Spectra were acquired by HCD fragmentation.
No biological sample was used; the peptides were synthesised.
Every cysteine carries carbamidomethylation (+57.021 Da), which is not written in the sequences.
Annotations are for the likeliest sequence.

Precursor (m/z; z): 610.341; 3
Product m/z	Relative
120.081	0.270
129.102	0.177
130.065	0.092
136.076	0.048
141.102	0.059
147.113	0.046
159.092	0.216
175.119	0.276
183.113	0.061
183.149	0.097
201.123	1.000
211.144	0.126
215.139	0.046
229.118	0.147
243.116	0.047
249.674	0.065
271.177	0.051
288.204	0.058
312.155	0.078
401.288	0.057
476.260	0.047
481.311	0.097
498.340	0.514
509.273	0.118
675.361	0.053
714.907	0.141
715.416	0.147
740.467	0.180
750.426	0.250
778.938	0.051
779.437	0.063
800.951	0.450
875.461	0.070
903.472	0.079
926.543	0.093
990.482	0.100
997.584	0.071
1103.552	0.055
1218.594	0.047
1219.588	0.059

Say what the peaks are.
y1 +R at 175.12, y2 +L at 288.20, y3 +L at 401.29, y4 +P at 498.34, y4(2+) at 249.67, y6 +EL at 740.47, y7 +W at 926.54, y8 +A at 997.58, y11(2+) +FRQ at 714.91, y12(2+) +A at 750.43, y13(2+) +T at 800.95, b2 +DL at 229.12, b8 at 903.47, b10 +WE at 1218.59, y2-NH3 at 271.18, y4-NH3 at 481.31, b3-H2O at 312.16, a2 at 201.12, int. LP-CO at 183.15, int. LP at 211.14, int. LT at 215.14, int. TAFR at 476.26, imm(F) at 120.08, imm(W) at 159.09, b10+i at 1219.59

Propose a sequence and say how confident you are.
* DLTAFRQAWELPLLR: 99%

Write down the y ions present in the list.
y1, y2, y3, y4, y6, y7, y8, y11, y12 and y13.

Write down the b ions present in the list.
b2, b8 and b10.

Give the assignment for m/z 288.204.
The ion y2 accounts for m/z 288.204: the last 2 residues (LR), charge 1+.